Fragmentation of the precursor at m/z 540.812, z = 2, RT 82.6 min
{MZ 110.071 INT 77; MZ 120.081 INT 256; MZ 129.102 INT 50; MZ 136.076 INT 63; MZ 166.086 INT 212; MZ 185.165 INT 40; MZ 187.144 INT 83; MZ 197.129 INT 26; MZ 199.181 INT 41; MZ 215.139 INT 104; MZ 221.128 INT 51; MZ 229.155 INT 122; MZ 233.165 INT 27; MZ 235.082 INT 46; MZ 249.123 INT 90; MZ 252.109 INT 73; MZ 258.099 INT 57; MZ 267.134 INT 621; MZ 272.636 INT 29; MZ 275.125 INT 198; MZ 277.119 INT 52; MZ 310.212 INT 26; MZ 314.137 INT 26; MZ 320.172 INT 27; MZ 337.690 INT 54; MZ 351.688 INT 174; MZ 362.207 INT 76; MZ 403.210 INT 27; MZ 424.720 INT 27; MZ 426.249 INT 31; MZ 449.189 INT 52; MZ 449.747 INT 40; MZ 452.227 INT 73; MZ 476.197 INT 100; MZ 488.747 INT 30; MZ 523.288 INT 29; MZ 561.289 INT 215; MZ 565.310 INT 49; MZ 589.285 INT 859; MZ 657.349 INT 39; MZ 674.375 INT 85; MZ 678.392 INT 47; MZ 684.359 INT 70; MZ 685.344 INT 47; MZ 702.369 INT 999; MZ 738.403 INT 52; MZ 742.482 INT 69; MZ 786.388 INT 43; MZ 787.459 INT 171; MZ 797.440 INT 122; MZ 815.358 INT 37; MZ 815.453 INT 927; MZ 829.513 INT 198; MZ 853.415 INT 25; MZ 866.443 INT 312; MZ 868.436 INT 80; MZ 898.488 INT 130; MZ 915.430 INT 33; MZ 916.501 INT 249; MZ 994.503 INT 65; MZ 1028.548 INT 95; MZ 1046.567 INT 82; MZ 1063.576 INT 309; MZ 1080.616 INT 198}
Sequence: NHSLLRLDL
Chance of being right: 85%
Calculated mass: 1079.6087 Da
Matched intensity: 9%
Bonds covered: 4 of 8
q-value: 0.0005
Protein: Protein phosphatase 1 regulatory subunit 37 (PPP1R37, O75864)
Position in protein: 416-424
Residues whose order the peaks leave open: N1-H2, R6-L9
Marked peaks: y6 at 742.482, y7 at 829.513, b2 at 252.109, b4 at 452.227, b5 at 565.310, b2-NH3 at 235.082, parent at 1080.616, imm. H at 110.071

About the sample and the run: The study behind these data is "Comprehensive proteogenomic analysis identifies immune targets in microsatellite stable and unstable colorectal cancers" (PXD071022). Sampled organism(s): Homo sapiens. Experimental condition: material: primary tumor tissue (colon); clinical group: colorectal adenocarcinoma; extract: HLA class I peptides (W6/32 immunoprecipitation). The peptides were analyzed without enzymatic digestion. Data acquired on Orbitrap Ascend.